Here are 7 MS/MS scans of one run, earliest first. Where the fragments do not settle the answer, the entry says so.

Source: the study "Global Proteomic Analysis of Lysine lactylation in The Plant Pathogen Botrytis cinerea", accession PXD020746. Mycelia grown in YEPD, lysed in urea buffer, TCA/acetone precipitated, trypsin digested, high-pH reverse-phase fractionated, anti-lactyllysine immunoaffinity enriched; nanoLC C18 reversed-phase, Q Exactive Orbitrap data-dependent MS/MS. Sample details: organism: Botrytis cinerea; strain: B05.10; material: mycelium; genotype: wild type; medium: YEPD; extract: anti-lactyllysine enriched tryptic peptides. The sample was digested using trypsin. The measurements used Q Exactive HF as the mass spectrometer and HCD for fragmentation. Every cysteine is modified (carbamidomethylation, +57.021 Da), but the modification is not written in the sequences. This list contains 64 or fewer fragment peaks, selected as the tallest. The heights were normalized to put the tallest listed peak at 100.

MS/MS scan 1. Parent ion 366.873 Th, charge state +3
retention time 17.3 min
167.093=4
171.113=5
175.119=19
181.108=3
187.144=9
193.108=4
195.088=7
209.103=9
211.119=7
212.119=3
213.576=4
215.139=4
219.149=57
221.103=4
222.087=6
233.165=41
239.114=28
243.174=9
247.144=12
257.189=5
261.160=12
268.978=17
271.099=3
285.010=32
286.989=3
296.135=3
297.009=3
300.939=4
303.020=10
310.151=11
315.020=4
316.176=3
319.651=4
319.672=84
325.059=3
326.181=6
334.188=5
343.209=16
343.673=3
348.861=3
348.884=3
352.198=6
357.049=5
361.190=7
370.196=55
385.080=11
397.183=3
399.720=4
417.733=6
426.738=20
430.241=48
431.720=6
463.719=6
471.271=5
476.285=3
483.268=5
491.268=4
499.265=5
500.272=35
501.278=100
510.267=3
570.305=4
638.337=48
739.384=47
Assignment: VFITHASPAR
Chance of being right: 99%
Could also be: none
Cleavages seen: 8 of 9; Residues whose order the peaks leave open: P8-A9
Assignments:
167.093=4 "?"
171.113=5 "?"
175.119=19 "y1"
181.108=3 "int(HA-CO)"
187.144=9 "int(IT-CO)"
193.108=4 "?"
195.088=7 "?"
209.103=9 "int(HA)"
211.119=7 "int(TH-CO)"
212.119=3 "?"
213.576=4 "?"
215.139=4 "int(IT)"
219.149=57 "a2"
221.103=4 "int(TH-H2O)"
222.087=6 "?"
233.165=41 "int(FI-CO)"
239.114=28 "int(TH)"
243.174=9 "?"
247.144=12 "b2"
257.189=5 "?"
261.160=12 "int(FI)"
268.978=17 "?"
271.099=3 "?"
285.010=32 "?"
286.989=3 "?"
296.135=3 "int(HAS)"
297.009=3 "?"
300.939=4 "?"
303.020=10 "?"
310.151=11 "int(THA)"
315.020=4 "?"
316.176=3 "?"
319.651=4 "?"
319.672=84 "y6++"
325.059=3 "?"
326.181=6 "y3-NH3"
334.188=5 "int(ITH-H2O)"
343.209=16 "y3"
343.673=3 "?"
348.861=3 "?"
348.884=3 "?"
352.198=6 "int(ITH)"
357.049=5 "?"
361.190=7 "y7-H2O++"
370.196=55 "y7++"
385.080=11 "?"
397.183=3 "int(THAS)"
399.720=4 "?"
417.733=6 "y8-H2O++"
426.738=20 "y8++"
430.241=48 "y4"
431.720=6 "?"
463.719=6 "?"
471.271=5 "?"
476.285=3 "?"
483.268=5 "y5-H2O"
491.268=4 "y9-H2O++"
499.265=5 "int(FITH)"
500.272=35 "y9++"
501.278=100 "y5"
510.267=3 "?"
570.305=4 "?"
638.337=48 "y6"
739.384=47 "y7"

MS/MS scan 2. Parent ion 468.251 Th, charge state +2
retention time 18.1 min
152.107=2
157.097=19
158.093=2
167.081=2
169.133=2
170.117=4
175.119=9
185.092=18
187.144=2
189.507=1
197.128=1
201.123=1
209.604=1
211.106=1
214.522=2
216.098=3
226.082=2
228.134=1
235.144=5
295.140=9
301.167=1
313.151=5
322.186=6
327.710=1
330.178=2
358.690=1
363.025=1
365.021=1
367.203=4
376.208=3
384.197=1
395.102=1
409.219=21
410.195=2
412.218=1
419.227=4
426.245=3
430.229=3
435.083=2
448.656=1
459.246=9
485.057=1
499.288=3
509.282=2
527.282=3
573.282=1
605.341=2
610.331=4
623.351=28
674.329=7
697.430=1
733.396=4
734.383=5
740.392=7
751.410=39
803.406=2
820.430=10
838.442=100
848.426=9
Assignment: SPQLTAYR
Chance of being right: 45%
Could also be: none
Assignments:
152.107=2 "?"
157.097=19 "a2"
158.093=2 "y1-NH3"
167.081=2 "b2-H2O"
169.133=2 "?"
170.117=4 "?"
175.119=9 "y1"
185.092=18 "b2"
187.144=2 "?"
189.507=1 "?"
197.128=1 "?"
201.123=1 "?"
209.604=1 "?"
211.106=1 "?"
214.522=2 "?"
216.098=3 "?"
226.082=2 "?"
228.134=1 "?"
235.144=5 "?"
295.140=9 "b3-H2O"
301.167=1 "?"
313.151=5 "b3"
322.186=6 "?"
327.710=1 "?"
330.178=2 "?"
358.690=1 "?"
363.025=1 "?"
365.021=1 "?"
367.203=4 "y6-H2O++"
376.208=3 "y6++"
384.197=1 "?"
395.102=1 "?"
409.219=21 "y3"
410.195=2 "?"
412.218=1 "?"
419.227=4 "?"
426.245=3 "?"
430.229=3 "?"
435.083=2 "?"
448.656=1 "?"
459.246=9 "parent-H2O++"
485.057=1 "?"
499.288=3 "a5"
509.282=2 "?"
527.282=3 "b5"
573.282=1 "?"
605.341=2 "y5-H2O"
610.331=4 "?"
623.351=28 "y5"
674.329=7 "?"
697.430=1 "?"
733.396=4 "y6-H2O"
734.383=5 "y6-NH3"
740.392=7 "?"
751.410=39 "y6"
803.406=2 "?"
820.430=10 "?"
838.442=100 "?"
848.426=9 "?"

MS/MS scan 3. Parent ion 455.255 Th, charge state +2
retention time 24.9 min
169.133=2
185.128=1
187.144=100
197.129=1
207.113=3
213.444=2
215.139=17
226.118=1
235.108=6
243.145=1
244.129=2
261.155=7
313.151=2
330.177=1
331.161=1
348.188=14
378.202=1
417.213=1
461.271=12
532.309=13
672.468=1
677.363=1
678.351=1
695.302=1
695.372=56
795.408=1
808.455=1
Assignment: TIYALSNK
Chance of being right: 98%
Could also be: none
Cleavages seen: 6 of 7; Residues whose order the peaks leave open: N7-K8
Assignments:
169.133=2 "?"
185.128=1 "int(AL)"
187.144=100 "a2"
197.129=1 "b2-H2O"
207.113=3 "int(YA-CO)"
213.444=2 "?"
215.139=17 "b2"
226.118=1 "?"
235.108=6 "int(YA)"
243.145=1 "y2-H2O"
244.129=2 "y2-NH3"
261.155=7 "y2"
313.151=2 "?"
330.177=1 "y3-H2O"
331.161=1 "y3-NH3"
348.188=14 "y3"
378.202=1 "b3"
417.213=1 "?"
461.271=12 "y4"
532.309=13 "y5"
672.468=1 "?"
677.363=1 "y6-H2O"
678.351=1 "y6-NH3"
695.302=1 "?"
695.372=56 "y6"
795.408=1 "?"
808.455=1 "y7"

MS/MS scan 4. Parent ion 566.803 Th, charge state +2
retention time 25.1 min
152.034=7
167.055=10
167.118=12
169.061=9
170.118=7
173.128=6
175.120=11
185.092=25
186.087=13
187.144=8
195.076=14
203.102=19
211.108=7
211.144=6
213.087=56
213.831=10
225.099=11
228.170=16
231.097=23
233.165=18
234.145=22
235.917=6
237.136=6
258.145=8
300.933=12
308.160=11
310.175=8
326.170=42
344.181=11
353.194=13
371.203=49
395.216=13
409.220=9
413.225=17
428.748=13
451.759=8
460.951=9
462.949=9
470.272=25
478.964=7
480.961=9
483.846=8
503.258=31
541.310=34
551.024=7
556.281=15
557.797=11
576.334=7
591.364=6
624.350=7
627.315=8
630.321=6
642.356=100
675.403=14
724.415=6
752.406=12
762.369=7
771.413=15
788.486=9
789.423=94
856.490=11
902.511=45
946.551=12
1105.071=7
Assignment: ETLFTAVHSK
Chance of being right: 99%
Could also be: none
Cleavages seen: 7 of 9; Residues whose order the peaks leave open: E1-T2, S9-K10
Assignments:
152.034=7 "?"
167.055=10 "?"
167.118=12 "?"
169.061=9 "?"
170.118=7 "?"
173.128=6 "?"
175.120=11 "?"
185.092=25 "?"
186.087=13 "?"
187.144=8 "?"
195.076=14 "?"
203.102=19 "a2"
211.108=7 "?"
211.144=6 "?"
213.087=56 "b2-H2O"
213.831=10 "?"
225.099=11 "int(HS)"
228.170=16 "?"
231.097=23 "b2"
233.165=18 "?"
234.145=22 "y2"
235.917=6 "?"
237.136=6 "int(VH)"
258.145=8 "?"
300.933=12 "?"
308.160=11 "?"
310.175=8 "?"
326.170=42 "b3-H2O"
344.181=11 "b3"
353.194=13 "y3-H2O"
371.203=49 "y3"
395.216=13 "y7++"
409.220=9 "int(TAVH)"
413.225=17 "?"
428.748=13 "?"
451.759=8 "y8++"
460.951=9 "?"
462.949=9 "?"
470.272=25 "y4"
478.964=7 "?"
480.961=9 "?"
483.846=8 "?"
503.258=31 "?"
541.310=34 "y5"
551.024=7 "?"
556.281=15 "?"
557.797=11 "parent-H2O++"
576.334=7 "?"
591.364=6 "?"
624.350=7 "y6-H2O"
627.315=8 "?"
630.321=6 "?"
642.356=100 "y6"
675.403=14 "?"
724.415=6 "?"
752.406=12 "?"
762.369=7 "?"
771.413=15 "y7-H2O"
788.486=9 "?"
789.423=94 "y7"
856.490=11 "?"
902.511=45 "y8"
946.551=12 "?"
1105.071=7 "?"

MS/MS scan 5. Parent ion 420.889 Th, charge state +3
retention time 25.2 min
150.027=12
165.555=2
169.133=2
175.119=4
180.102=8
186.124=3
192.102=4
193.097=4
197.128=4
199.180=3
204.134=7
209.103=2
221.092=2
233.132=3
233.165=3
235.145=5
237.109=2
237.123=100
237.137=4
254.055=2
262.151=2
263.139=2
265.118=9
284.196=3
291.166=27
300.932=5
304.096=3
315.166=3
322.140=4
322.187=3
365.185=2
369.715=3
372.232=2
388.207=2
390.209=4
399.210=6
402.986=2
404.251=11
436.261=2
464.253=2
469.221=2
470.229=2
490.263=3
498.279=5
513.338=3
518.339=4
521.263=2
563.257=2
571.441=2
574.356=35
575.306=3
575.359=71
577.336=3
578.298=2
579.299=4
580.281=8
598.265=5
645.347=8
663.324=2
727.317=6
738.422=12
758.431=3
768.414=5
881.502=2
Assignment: NQM[Oxidation]IIFVHSR
Chance of being right: 60%
Could also be: NQM[Oxidation]LIFVHSR, 30%
Assignments for the first candidate:
150.027=12 "?"
165.555=2 "?"
169.133=2 "?"
175.119=4 "y1"
180.102=8 "?"
186.124=3 "?"
192.102=4 "?"
193.097=4 "?"
197.128=4 "?"
199.180=3 "?"
204.134=7 "?"
209.103=2 "?"
221.092=2 "?"
233.132=3 "?"
233.165=3 "?"
235.145=5 "?"
237.109=2 "?"
237.123=100 "?"
237.137=4 "?"
254.055=2 "?"
262.151=2 "y2"
263.139=2 "?"
265.118=9 "?"
284.196=3 "?"
291.166=27 "?"
300.932=5 "?"
304.096=3 "?"
315.166=3 "?"
322.140=4 "?"
322.187=3 "?"
365.185=2 "?"
369.715=3 "?"
372.232=2 "?"
388.207=2 "?"
390.209=4 "?"
399.210=6 "y3"
402.986=2 "?"
404.251=11 "?"
436.261=2 "y7++"
464.253=2 "?"
469.221=2 "?"
470.229=2 "?"
490.263=3 "?"
498.279=5 "y4"
513.338=3 "?"
518.339=4 "?"
521.263=2 "?"
563.257=2 "?"
571.441=2 "?"
574.356=35 "?"
575.306=3 "?"
575.359=71 "?"
577.336=3 "?"
578.298=2 "?"
579.299=4 "?"
580.281=8 "?"
598.265=5 "?"
645.347=8 "y5"
663.324=2 "?"
727.317=6 "?"
738.422=12 "?"
758.431=3 "y6"
768.414=5 "?"
881.502=2 "?"

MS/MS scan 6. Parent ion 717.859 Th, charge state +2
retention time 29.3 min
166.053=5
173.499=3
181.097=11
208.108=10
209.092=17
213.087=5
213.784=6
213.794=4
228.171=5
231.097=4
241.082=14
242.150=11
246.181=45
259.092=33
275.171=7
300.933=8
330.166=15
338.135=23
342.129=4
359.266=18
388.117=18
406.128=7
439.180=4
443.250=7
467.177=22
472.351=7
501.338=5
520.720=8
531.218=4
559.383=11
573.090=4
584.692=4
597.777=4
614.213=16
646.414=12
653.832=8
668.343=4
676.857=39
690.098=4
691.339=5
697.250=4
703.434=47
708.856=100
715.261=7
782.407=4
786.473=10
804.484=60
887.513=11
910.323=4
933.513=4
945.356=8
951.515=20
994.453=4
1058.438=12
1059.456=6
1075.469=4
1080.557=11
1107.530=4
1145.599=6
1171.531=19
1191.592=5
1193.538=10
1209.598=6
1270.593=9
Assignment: QPEEM[Oxidation]TGSSLLVK
Chance of being right: 99%
Could also be: none
Cleavages seen: 11 of 12; Residues whose order the peaks leave open: V12-K13
Assignments:
166.053=5 "?"
173.499=3 "?"
181.097=11 "?"
208.108=10 "b2-H2O"
209.092=17 "b2-NH3"
213.087=5 "?"
213.784=6 "?"
213.794=4 "?"
228.171=5 "y2-H2O"
231.097=4 "int(EE-CO)"
241.082=14 "int(EE-H2O)"
242.150=11 "?"
246.181=45 "y2"
259.092=33 "int(EE)"
275.171=7 "?"
300.933=8 "?"
330.166=15 "?"
338.135=23 "b3-NH3"
342.129=4 "?"
359.266=18 "y3"
388.117=18 "int(EEM[Oxidation]-H2O)"
406.128=7 "int(EEM[Oxidation])"
439.180=4 "?"
443.250=7 "?"
467.177=22 "b4-NH3"
472.351=7 "y4"
501.338=5 "?"
520.720=8 "?"
531.218=4 "?"
559.383=11 "y5"
573.090=4 "?"
584.692=4 "?"
597.777=4 "?"
614.213=16 "b5-NH3"
646.414=12 "y6"
653.832=8 "y12++"
668.343=4 "?"
676.857=39 "?"
690.098=4 "?"
691.339=5 "?"
697.250=4 "?"
703.434=47 "y7"
708.856=100 "parent-H2O++"
715.261=7 "b6-NH3"
782.407=4 "?"
786.473=10 "y8-H2O"
804.484=60 "y8"
887.513=11 "?"
910.323=4 "?"
933.513=4 "y9-H2O"
945.356=8 "b9-H2O"
951.515=20 "y9"
994.453=4 "?"
1058.438=12 "b10-H2O"
1059.456=6 "?"
1075.469=4 "?"
1080.557=11 "y10"
1107.530=4 "?"
1145.599=6 "y11-CH4SO"
1171.531=19 "b11-H2O"
1191.592=5 "y11-H2O"
1193.538=10 "?"
1209.598=6 "y11"
1270.593=9 "b12-H2O"

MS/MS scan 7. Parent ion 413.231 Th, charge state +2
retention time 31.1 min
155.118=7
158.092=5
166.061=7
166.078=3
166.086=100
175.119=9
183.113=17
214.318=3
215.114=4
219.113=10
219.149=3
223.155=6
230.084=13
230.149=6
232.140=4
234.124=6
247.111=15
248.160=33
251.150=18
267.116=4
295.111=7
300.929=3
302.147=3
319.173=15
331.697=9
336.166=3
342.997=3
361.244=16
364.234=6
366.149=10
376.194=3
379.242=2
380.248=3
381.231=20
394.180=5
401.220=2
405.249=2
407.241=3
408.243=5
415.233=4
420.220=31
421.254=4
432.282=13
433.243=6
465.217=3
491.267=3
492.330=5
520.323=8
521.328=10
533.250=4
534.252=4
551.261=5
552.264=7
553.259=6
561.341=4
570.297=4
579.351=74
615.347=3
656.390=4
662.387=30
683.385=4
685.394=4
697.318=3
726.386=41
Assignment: VM[Oxidation]FALTK
Chance of being right: 99%
Could also be: none
Cleavages seen: 5 of 6; Residues whose order the peaks leave open: T6-K7
Assignments:
155.118=7 "?"
158.092=5 "?"
166.061=7 "?"
166.078=3 "?"
166.086=100 "?"
175.119=9 "?"
183.113=17 "b2-CH4SO"
214.318=3 "?"
215.114=4 "?"
219.113=10 "?"
219.149=3 "?"
223.155=6 "?"
230.084=13 "?"
230.149=6 "y2-H2O"
232.140=4 "?"
234.124=6 "?"
247.111=15 "b2"
248.160=33 "y2"
251.150=18 "?"
267.116=4 "?"
295.111=7 "?"
300.929=3 "?"
302.147=3 "?"
319.173=15 "?"
331.697=9 "?"
336.166=3 "?"
342.997=3 "?"
361.244=16 "y3"
364.234=6 "?"
366.149=10 "int(M[Oxidation]FA)"
376.194=3 "?"
379.242=2 "?"
380.248=3 "?"
381.231=20 "parent-CH4SO++"
394.180=5 "b3"
401.220=2 "b4-CH4SO"
405.249=2 "?"
407.241=3 "?"
408.243=5 "?"
415.233=4 "?"
420.220=31 "?"
421.254=4 "?"
432.282=13 "y4"
433.243=6 "int(FALT)"
465.217=3 "b4"
491.267=3 "?"
492.330=5 "?"
520.323=8 "?"
521.328=10 "?"
533.250=4 "?"
534.252=4 "?"
551.261=5 "?"
552.264=7 "?"
553.259=6 "?"
561.341=4 "y5-H2O"
570.297=4 "?"
579.351=74 "y5"
615.347=3 "b6-CH4SO"
656.390=4 "?"
662.387=30 "y6-CH4SO"
683.385=4 "?"
685.394=4 "?"
697.318=3 "?"
726.386=41 "y6"